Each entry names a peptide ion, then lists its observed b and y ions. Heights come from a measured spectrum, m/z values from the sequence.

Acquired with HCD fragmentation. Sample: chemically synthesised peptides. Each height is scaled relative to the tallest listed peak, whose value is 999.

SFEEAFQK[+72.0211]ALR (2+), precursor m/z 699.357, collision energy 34
(175.119 368) y1
(235.108 625) b2
(288.203 216) y2
(344.211 14) y5++
(359.240 261) y3
(364.150 194) b3
(417.745 37) y6++
(453.264 14) y7++
(493.193 81) b4
(559.356 377) y4
(564.230 46) b5
(687.415 542) y5
(834.483 944) y6
(905.520 999) y7
(1034.563 828) y8
(1163.605 810) y9

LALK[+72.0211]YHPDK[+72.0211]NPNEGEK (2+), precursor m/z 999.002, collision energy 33
(147.113 172) y1
(185.128 263) b2
(276.155 80) y2
(298.213 102) b3
(333.177 343) y3
(462.219 178) y4
(498.329 264) b4
(576.262 75) y5
(600.281 25) y10++
(661.392 112) b5
(662.848 22) b10++
(668.810 43) y11++
(673.315 707) y6
(750.342 26) y12++
(787.358 138) y7
(798.451 411) b6
(850.400 82) y13++
(906.942 50) y14++
(942.460 28) y15++
(987.474 228) y8
(1010.531 89) b8
(1102.501 132) y9
(1199.554 999) y10
(1210.647 100) b9
(1324.690 326) b10
(1336.613 204) y11
(1421.742 23) b11
(1499.676 185) y12
(1535.785 30) b12
(1664.828 48) b13
(1699.792 27) y13
(1850.892 25) b15

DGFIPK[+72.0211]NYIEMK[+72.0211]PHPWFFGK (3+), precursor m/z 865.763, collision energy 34
(147.113 285) y1
(204.134 160) y2
(320.124 999) b3
(351.203 167) y3
(498.271 152) y4
(781.403 724) y6
(933.456 142) y14++
(1015.515 502) y8
(1033.514 108) y15++
(1475.714 210) y11
(1588.798 153) y12

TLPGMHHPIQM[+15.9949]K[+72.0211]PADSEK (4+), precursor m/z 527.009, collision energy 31
(147.113 411) y1
(215.139 588) b2
(276.155 145) y2
(291.146 4) b8+++
(312.192 21) b3
(319.160 6) b6++
(323.656 195) y6++
(363.187 127) y3
(478.214 205) y4
(549.251 167) y5
(579.608 41) y14+++
(630.966 162) y16+++
(646.304 999) y6
(666.329 18) y11++
(730.363 370) b12++
(734.859 47) y12++
(803.388 24) y13++
(846.420 137) y7
(897.419 52) y15++
(993.456 80) y8
(1112.567 31) b10
(1121.514 49) y9
(1331.651 48) y11

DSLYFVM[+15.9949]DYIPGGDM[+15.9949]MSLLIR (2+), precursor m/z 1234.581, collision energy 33
(175.119 999) y1
(288.203 839) y2
(1205.602 969) y11
(1474.656 520) b13

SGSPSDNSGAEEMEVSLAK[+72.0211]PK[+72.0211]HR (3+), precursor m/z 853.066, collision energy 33
(145.061 37) b2
(175.119 394) y1
(232.093 110) b3
(305.177 143) y4++
(312.178 74) y2
(405.235 55) y5++
(497.296 53) y7++
(540.812 60) y8++
(609.347 999) y4
(809.463 241) y5
(880.500 538) y6
(993.584 171) y7
(1071.510 67) y18++
(1080.616 488) y8
(1179.684 114) y9
(1308.727 114) y10

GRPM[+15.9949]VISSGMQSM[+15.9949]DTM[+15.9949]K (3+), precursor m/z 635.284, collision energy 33
(147.113 678) y1
(214.130 70) b2
(229.613 36) b4++
(279.147 57) b5++
(294.148 109) y2
(335.689 70) b6++
(379.205 123) b7++
(395.196 213) y3
(451.232 68) b9++
(458.218 170) b4
(510.223 166) y4
(557.286 744) b5
(657.258 84) y5
(670.370 248) b6
(744.290 535) y6
(757.403 201) b7
(844.435 113) b8
(872.349 206) y7
(901.456 999) b9
(1032.496 234) b10
(1060.411 76) y9
(1147.443 65) y10
(1160.555 89) b11
(1234.475 62) y11

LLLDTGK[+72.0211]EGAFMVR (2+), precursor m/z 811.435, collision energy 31
(227.175 999) b2
(274.187 60) y2
(340.259 68) b3
(405.228 173) y3
(471.761 21) b8++
(505.260 122) y8++
(533.771 48) y9++
(552.296 379) y4
(584.295 286) y10++
(623.333 71) y5
(641.808 25) y11++
(680.355 476) y6
(724.379 42) b13++
(809.397 385) y7
(813.472 7) b7
(942.514 5) b8
(999.536 25) b9
(1009.514 129) y8
(1066.535 558) y9
(1070.573 33) b10
(1282.610 604) y11
(1395.694 304) y12

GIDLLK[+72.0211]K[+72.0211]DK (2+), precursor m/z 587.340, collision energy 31
(147.113 467) y1
(171.113 740) b2
(262.140 152) y2
(286.140 999) b3
(331.690 7) y4++
(388.232 51) y5++
(399.224 262) b4
(444.774 27) y6++
(462.256 575) y3
(502.287 39) y7++
(512.308 36) b5
(514.287 2) b8++
(662.372 799) y4
(712.424 5) b6
(775.456 831) y5
(888.540 303) y6
(1003.567 983) y7

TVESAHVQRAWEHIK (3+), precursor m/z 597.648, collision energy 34
(147.113 43) y1
(201.123 152) b2
(260.197 15) y2
(330.166 238) b3
(392.211 93) y6++
(397.256 13) y3
(417.198 371) b4
(470.262 35) y7++
(488.235 21) b5
(783.415 999) y6

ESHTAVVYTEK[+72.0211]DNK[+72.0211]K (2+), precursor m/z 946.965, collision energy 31
(147.113 97) y1
(347.229 999) y2
(354.141 396) b3
(444.217 69) b8++
(455.188 376) b4
(461.272 171) y3
(526.226 227) b5
(559.262 49) b10++
(576.299 216) y4
(625.294 514) b6
(659.320 25) b11++
(724.362 376) b7
(776.415 235) y5
(838.928 110) y13++
(873.913 42) b14++
(887.426 86) b8
(905.457 126) y6
(988.473 14) b9
(1006.505 99) y7
(1169.568 608) y8
(1268.637 563) y9
(1367.705 228) y10
(1438.742 329) y11
(1539.790 222) y12
(1546.702 40) b13

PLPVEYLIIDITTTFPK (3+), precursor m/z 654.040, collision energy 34
(147.113 385) y1
(211.144 498) b2
(244.166 999) y2
(308.197 222) b3
(391.234 471) y3
(407.265 149) b4
(492.282 170) y4
(536.308 480) b5
(593.329 270) y5
(694.377 570) y6
(699.371 974) b6
(807.461 313) y7
(812.455 850) b7
(922.488 703) y8
(925.539 198) b8
(1035.572 548) y9
(1148.656 164) y10